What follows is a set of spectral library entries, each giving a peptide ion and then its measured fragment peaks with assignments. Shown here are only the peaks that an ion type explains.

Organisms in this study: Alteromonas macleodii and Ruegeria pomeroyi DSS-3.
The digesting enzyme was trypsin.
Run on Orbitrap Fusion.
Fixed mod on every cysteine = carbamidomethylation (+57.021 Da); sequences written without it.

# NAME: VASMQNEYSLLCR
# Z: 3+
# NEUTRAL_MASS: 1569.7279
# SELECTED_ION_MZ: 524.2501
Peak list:
- 171.1125  44.33 b2
- 175.1186  89.31 y1
- 240.1336  8.72 b3-H2O
- 258.1441  23.07 b3
- 318.1214  20.10 y2-NH3
- 335.1487  25.72 y2
- 448.2340  50.89 y3
- 561.3171  33.85 y4
- 648.3500  100.00 y5
- 811.4109  43.56 y6
Estimated confidence: confident